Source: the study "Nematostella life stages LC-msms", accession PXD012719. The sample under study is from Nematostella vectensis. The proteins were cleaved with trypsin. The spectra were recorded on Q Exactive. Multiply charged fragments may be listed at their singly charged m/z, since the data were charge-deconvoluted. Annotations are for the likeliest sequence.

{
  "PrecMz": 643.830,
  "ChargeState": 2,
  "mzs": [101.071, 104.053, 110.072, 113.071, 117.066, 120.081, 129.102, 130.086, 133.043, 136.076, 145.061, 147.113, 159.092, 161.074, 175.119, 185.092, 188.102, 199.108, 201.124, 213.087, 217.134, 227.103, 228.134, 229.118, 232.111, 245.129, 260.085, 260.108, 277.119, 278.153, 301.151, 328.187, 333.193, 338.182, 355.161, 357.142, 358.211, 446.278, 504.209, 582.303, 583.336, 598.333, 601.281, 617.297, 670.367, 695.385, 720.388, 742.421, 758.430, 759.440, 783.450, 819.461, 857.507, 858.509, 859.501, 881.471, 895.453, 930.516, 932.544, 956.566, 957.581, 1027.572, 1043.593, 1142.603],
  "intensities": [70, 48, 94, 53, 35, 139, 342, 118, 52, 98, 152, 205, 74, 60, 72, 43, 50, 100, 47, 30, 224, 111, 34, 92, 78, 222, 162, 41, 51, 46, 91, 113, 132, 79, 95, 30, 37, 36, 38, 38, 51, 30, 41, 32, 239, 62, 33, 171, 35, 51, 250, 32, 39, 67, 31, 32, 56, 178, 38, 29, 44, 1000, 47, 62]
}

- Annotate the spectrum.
  H immonium 110.072
a2+ 117.066
F immonium 120.081
y1-H2O+ 129.102
y1-NH3+ 130.086
b2+ 145.061
y1+ 147.113
W immonium 159.092
internal DP-CO 185.092
internal IS 201.124
internal DP 213.087
internal PF-CO 217.134
internal PF 245.129
b3+ 260.085
y2+ 333.193
internal ISH 338.182
b4+ 357.142
internal PFI 358.211
y3+ 446.278
b5+ 504.209
internal PFISH 582.303
y4+ 583.336
b6+ 617.297
y5+ 670.367
internal PFISHL 695.385
y6+ 783.450
y7+ 930.516
y8+ 1027.572
y9+ 1142.603

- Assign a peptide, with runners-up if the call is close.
  SGDPFISHLWK
ID confidence: 0.99
Alternatives: -

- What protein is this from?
  Myosin motor domain-containing protein (NEMVEDRAFT_v1g4553, A7RUF9), residues 88 to 98.

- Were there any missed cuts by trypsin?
  No missed cleavages.